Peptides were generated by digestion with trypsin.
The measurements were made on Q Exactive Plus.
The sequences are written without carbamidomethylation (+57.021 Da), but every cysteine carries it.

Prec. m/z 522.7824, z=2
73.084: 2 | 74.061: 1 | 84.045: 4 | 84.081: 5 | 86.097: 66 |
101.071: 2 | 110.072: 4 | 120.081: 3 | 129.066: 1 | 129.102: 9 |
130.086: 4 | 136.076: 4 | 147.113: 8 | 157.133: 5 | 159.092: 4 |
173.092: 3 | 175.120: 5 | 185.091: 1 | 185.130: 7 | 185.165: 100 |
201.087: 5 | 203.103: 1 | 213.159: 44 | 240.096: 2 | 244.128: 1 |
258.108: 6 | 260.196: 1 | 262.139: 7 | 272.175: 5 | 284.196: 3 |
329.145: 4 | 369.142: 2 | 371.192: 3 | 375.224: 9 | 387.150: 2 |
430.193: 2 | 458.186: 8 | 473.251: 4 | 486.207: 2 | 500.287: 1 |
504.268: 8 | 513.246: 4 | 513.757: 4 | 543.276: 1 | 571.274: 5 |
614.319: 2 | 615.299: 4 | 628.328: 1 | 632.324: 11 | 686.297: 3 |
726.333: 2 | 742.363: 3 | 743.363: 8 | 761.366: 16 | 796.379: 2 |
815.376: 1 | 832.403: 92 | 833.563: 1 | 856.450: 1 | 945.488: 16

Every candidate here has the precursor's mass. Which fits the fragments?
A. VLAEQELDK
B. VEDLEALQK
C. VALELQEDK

A, which is VLAEQELDK. For the b and y ions, the match counts are 11 for A, 3 for B and 7 for C.

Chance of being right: 99%
Ion assignments:
* 84.045 = immonium E-H2O
* 84.081 = immonium K-NH3
* 86.097 = immonium L/I
* 101.071 = immonium Q
* 129.102 = y1-H2O
* 130.086 = y1-NH3
* 147.113 = y1
* 157.133 = internal LA-CO
* 173.092 = internal AE-CO
* 185.130 = internal LA
* 185.165 = a2
* 201.087 = internal AE
* 213.159 = b2
* 240.096 = internal EQ-H2O
* 244.128 = y2-H2O
* 258.108 = internal EQ
* 262.139 = y2
* 284.196 = b3
* 329.145 = internal AEQ
* 369.142 = internal EQE-H2O
* 371.192 = internal QEL
* 375.224 = y3
* 387.150 = internal EQE
* 458.186 = internal AEQE
* 473.251 = y8++
* 504.268 = y4
* 614.319 = y5-H2O
* 615.299 = y5-NH3
* 632.324 = y5
* 743.363 = y6-H2O
* 761.366 = y6
* 815.376 = y7-NH3
* 832.403 = y7
* 945.488 = y8